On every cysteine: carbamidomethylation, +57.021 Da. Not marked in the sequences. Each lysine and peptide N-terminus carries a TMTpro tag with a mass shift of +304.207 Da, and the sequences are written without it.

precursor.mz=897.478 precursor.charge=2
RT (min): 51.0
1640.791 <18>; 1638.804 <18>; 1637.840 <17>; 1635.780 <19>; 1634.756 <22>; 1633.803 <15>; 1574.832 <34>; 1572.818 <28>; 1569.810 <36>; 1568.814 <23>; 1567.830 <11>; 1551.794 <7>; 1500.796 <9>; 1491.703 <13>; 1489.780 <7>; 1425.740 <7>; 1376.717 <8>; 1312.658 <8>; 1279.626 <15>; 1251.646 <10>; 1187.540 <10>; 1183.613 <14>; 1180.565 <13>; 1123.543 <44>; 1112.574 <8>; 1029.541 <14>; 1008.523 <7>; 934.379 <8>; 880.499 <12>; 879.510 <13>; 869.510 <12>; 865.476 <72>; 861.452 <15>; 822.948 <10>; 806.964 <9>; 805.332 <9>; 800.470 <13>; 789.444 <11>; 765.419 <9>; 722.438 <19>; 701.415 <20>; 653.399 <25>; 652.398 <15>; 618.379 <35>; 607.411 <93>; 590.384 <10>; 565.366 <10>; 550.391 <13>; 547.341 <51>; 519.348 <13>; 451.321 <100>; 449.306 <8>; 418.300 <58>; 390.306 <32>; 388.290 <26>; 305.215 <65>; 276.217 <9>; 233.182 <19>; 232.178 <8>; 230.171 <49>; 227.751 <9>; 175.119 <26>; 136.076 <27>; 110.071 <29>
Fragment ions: 451.321 is y1 +K, 550.391 is y2 +V, 607.411 is y3 +G, 722.438 is y4 +D, 869.510 is y5 +F, 1029.541 is y6 +C, 418.300 is b1 +L, 547.341 is b2 +E, 618.379 is b3 +A, 765.419 is b4 +M(+15.99), 1187.540 is b7 +CFD, 1112.574 is y7-CH4SO, 1183.613 is y8-CH4SO, 1312.658 is y9-CH4SO, 701.415 is b4-CH4SO, 861.452 is b5-CH4SO, 1008.523 is b6-CH4SO, 1123.543 is b7-CH4SO, 1180.565 is b8-CH4SO, 1279.626 is b9-CH4SO, 390.306 is a1, 519.348 is a2, 590.384 is a3, 865.476 is parent-CH4SO 2+, 305.215 is tag ion
Assignment: LEAM(+15.99)CFDGVK (confident, 99%)
Elemental formula: C66[13C]14H130N14[15N]4O23S2
Share of listed intensity explained: 54%
Backbone bonds with an ion: 9 of 9
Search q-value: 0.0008
Source protein: Eukaryotic translation initiation factor 1A, X-chromosomal (EIF1AX, P47813)
Organism: Homo sapiens
Measured neutral mass: 1792.941 Da
Stretches of unproven order: none

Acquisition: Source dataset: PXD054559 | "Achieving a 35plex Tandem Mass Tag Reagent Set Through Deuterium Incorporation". The biological source of the sample is Homo sapiens. Sample conditions: material: cells. The enzyme used for digestion was trypsin. Fragmented using HCD.